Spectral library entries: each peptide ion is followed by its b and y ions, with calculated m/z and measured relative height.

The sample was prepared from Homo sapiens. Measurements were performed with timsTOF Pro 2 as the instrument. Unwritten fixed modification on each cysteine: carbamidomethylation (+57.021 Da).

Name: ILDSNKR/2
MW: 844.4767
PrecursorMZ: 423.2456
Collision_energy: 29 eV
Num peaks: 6
303.214 117 y2
417.257 45 y3
504.289 999 y4
619.316 959 y5
671.372 19 b6
732.400 309 y6

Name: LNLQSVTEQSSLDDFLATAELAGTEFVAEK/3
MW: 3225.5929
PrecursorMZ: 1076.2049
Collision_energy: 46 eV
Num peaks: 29
276.155 548 y2
341.218 696 b3
347.193 460 y3
446.261 529 y4
469.277 764 b4
556.309 685 b5
593.329 617 y5
655.377 999 b6
683.348 529 y13²⁺
722.372 705 y6
756.425 509 b7
823.420 744 y7
880.441 676 y8
885.468 215 b8
951.478 803 y9
963.970 656 y18²⁺
1013.526 294 b9
1064.562 823 y10
1100.558 215 b10
1187.590 108 b11
1193.605 392 y11
1236.095 529 y23²⁺
1264.642 480 y12
1300.674 108 b12
1365.690 98 y13
1415.701 382 b13
1436.727 343 y14
1443.698 108 y27²⁺
1530.728 98 b14

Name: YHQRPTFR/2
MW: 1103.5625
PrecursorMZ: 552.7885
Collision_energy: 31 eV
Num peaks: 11
301.130 916 b2
322.187 404 y2
423.235 738 y3
429.188 999 b3
520.288 369 y4
585.289 511 b4
676.389 333 y5
783.390 619 b6
804.448 464 y6
930.458 131 b7
941.506 309 y7

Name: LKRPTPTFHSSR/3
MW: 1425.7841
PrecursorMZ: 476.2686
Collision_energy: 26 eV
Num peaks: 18
317.159 641 y5²⁺
347.224 938 b6²⁺
349.183 629 y3
397.748 728 b7²⁺
398.287 530 b3
471.282 801 b8²⁺
486.242 999 y4
515.259 777 y9²⁺
539.811 481 b9²⁺
593.310 136 y10²⁺
596.388 703 b5
633.310 654 y5
657.357 740 y11²⁺
734.358 913 y6
794.488 296 b7
831.411 308 y7
941.557 752 b8
1029.511 271 y9

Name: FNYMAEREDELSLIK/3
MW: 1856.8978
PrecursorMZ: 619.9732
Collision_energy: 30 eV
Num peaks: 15
262.119 443 b2
456.705 895 b7²⁺
460.313 478 y4
573.397 426 y5
616.330 382 y10²⁺
651.849 634 y11²⁺
702.440 104 y6
717.369 426 y12²⁺
798.901 999 y13²⁺
817.467 87 y7
855.922 295 y14²⁺
856.403 739 b14²⁺
946.509 87 y8
1231.653 113 y10
1302.690 87 y11

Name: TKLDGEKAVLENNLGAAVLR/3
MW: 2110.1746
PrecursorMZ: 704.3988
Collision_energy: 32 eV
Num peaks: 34
288.203 449 y2
343.234 312 b3
387.271 57 y3
422.232 278 b8²⁺
458.261 420 b4
458.309 318 y4
471.766 57 b9²⁺
528.308 386 b10²⁺
528.793 199 y10²⁺
529.346 329 y5
586.367 999 y6
592.830 278 b11²⁺
644.325 238 b6
649.851 380 b12²⁺
670.388 62 y13²⁺
699.451 460 y7
706.873 199 b13²⁺
734.436 272 y14²⁺
763.415 97 b14²⁺
772.420 125 b7
813.494 233 y8
827.468 290 y16²⁺
843.457 142 b8
884.981 255 y17²⁺
927.537 517 y9
941.523 551 y18²⁺
942.525 284 b9
1055.609 307 b10
1056.580 290 y10
1169.664 335 y11
1184.652 125 b11
1268.732 62 y12
1298.695 136 b12
1412.738 136 b13

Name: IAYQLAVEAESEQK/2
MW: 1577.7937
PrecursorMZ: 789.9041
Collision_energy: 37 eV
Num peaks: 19
348.192 127 b3
404.214 436 y3
476.250 999 b4
491.246 226 y4
589.334 342 b5
620.289 270 y5
660.372 348 b6
691.326 541 y6
759.440 276 b7
820.368 348 y7
888.483 144 b8
919.437 265 y8
959.520 66 b9
990.474 260 y9
1088.562 132 b10
1103.558 536 y10
1231.616 127 y11
1394.680 138 y12
1465.717 55 y13

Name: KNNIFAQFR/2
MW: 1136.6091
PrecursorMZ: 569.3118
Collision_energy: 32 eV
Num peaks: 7
470.272 259 b4
521.283 136 y4
617.341 999 b5
668.352 950 y5
781.436 136 y6
895.478 284 y7
1009.521 308 y8

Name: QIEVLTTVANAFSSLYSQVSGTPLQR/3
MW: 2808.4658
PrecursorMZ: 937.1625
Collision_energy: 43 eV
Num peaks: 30
303.178 228 y2
371.193 368 b3
416.262 391 y3
470.261 724 b4
493.275 228 y9²⁺
513.314 999 y4
583.345 280 b5
614.362 321 y5
618.323 362 y11²⁺
671.383 689 y6
674.865 222 y12²⁺
684.393 386 b6
718.381 76 y13²⁺
758.416 502 y7
785.440 58 b7
857.484 199 y8
870.949 158 y16²⁺
884.509 286 b8
955.546 356 b9
985.543 444 y9
1069.589 146 b10
1072.575 315 y10
1140.626 222 b11
1235.638 251 y11
1287.694 368 b12
1348.722 64 y12
1374.726 70 b13
1435.754 70 y13
1522.786 129 y14
1669.854 222 y15

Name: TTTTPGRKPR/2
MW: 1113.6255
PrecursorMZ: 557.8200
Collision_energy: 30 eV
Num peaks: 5
272.172 632 y2
613.389 836 y5
710.442 958 y6
715.373 999 b7
811.490 224 y7

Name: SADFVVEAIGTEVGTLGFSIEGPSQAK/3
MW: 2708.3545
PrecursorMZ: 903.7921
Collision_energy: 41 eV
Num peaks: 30
274.103 435 b3
294.161 819 y6²⁺
346.208 845 y3
421.172 999 b4
433.241 94 y4
458.740 376 y9²⁺
520.240 282 b5
530.293 845 y5
532.275 529 y10²⁺
587.315 819 y6
617.327 563 y12²⁺
619.309 179 b6
696.362 265 y14²⁺
716.357 290 y7
748.351 427 b7
810.417 316 y16²⁺
819.388 606 b8
829.441 230 y8
916.473 470 y9
932.472 290 b9
981.513 350 y20²⁺
1063.542 683 y10
1090.542 94 b11
1120.563 435 y11
1219.584 538 b12
1233.647 341 y12
1311.668 196 y26²⁺
1318.652 128 b13
1391.717 384 y14
1490.785 196 y15